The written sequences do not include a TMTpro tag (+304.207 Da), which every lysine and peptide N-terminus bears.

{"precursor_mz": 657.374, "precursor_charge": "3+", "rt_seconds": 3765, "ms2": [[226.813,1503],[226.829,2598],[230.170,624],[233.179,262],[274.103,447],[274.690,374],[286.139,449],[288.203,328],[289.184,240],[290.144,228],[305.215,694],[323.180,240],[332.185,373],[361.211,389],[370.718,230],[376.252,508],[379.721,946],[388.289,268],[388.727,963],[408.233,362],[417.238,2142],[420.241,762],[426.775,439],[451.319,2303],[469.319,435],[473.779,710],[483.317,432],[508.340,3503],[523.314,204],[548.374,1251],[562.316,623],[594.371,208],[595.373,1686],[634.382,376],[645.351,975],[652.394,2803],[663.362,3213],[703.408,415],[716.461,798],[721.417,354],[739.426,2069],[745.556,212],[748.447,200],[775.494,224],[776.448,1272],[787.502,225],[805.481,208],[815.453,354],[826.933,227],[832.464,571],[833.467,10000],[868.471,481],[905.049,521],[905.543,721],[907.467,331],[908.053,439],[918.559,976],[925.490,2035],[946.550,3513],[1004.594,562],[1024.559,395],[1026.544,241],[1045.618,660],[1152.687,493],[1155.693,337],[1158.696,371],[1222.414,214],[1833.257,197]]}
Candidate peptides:
  AGETLGIVGESGSGK 0.65
  AGETLGLVGESGSGK 0.35
Observed mass: 1969.100 Da
Annotation for the leading candidate: 274.103: internal GES, 286.139: internal VGE, 289.184: y3-18^2, 305.215: tag ion, 361.211: y5-18^2, 376.252: b1, 451.319: y1, 508.340: y2, 562.316: b3, 595.373: y3, 634.382: y4-18, 645.351: b4-18, 652.394: y4, 663.362: b4, 721.417: y5-18, 739.426: y5, 748.447: a5, 776.448: b5, 815.453: b6-18, 833.467: b6, 868.471: y6, 918.559: a7, 925.490: y7, 946.550: b7, 1024.559: y8, 1045.618: b8

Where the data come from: Protease for the digest: trypsin. Spectra from Orbitrap Fusion Lumos.